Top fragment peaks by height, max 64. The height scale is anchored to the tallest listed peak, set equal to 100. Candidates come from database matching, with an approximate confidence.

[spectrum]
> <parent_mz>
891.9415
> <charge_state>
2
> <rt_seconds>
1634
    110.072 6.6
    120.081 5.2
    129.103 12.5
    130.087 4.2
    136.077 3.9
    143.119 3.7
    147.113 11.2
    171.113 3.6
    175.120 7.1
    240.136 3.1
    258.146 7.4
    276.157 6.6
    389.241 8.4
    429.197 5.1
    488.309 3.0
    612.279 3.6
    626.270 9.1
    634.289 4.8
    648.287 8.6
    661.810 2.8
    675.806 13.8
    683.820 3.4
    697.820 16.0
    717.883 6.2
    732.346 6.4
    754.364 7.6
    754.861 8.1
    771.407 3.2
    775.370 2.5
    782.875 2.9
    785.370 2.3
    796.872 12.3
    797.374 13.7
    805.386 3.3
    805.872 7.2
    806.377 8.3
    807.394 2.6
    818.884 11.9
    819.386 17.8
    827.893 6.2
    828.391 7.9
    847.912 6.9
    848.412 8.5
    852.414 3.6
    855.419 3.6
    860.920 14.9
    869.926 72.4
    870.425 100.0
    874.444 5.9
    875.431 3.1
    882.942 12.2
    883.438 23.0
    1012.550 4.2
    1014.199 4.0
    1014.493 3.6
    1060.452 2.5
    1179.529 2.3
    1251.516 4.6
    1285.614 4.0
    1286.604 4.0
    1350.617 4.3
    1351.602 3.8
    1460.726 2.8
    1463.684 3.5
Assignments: {"y(1)+ +K": 147.11, "y(2)+ +E": 276.16, "y(3)+ +L": 389.24, "y(4)+ +V": 488.31, "y(11)+": 1285.61, "b(2)+ +AV": 171.11, "y(1)-H2O+": 129.10, "y(1)-NH3+": 130.09, "y(2)-H2O+": 258.15, "y(16)-NH3++": 847.91, "a(2)+": 143.12, "prec-H2O++": 882.94, "Imm-F": 120.08, "y(16)-NH3++ iso1": 848.41, "prec-H2O++ iso1": 883.44}
Peptide call: AVAQGAPTPESTFVLEK + a potassium ion in place of a proton (+37.956 Da) (site open) - weak, 40%
Measured neutral mass: 1781.868 Da

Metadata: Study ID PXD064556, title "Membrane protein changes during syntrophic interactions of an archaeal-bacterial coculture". Species in the dataset: Nitratidesulfovibrio vulgaris str. Hildenborough and Methanococcus maripaludis S2. Sample details: material: whole cells; medium: CCMA medium, anaerobic, 37 °C; time: stationary phase. Proteins were subjected to digestion with trypsin. The instrument in this experiment was Orbitrap Exploris 480; ions were fragmented by HCD.